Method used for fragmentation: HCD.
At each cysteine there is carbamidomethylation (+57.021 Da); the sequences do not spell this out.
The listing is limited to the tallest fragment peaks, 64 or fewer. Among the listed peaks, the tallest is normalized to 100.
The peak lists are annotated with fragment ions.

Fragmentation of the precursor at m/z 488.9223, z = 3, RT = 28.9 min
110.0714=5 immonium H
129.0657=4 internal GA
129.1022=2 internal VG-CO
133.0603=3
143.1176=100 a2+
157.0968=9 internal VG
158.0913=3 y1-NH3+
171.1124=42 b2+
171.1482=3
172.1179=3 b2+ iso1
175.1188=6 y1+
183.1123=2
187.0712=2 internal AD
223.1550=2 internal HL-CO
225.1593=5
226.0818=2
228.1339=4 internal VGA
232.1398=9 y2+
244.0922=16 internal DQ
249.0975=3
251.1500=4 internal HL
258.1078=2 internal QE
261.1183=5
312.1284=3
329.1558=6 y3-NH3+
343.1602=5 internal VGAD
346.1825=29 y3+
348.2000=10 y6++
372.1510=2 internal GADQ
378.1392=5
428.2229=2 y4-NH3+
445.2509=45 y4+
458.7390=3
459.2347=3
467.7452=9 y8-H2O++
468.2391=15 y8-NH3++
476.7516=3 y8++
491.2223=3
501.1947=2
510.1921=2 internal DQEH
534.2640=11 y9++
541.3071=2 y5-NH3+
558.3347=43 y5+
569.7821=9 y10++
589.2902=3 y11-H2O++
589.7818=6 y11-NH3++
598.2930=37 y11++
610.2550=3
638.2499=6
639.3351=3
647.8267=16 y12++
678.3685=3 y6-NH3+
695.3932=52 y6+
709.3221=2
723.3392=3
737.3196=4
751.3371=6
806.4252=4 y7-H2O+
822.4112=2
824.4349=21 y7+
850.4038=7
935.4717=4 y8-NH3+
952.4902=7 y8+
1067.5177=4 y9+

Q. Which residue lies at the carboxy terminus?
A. Arginine (R)

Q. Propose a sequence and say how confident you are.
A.
1. AVVGADQEHLVNGR: 99%

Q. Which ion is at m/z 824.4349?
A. m/z 824.4349 is y7+: the last 7 residues (EHLVNGR), charge 1+.

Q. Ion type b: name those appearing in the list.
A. b2.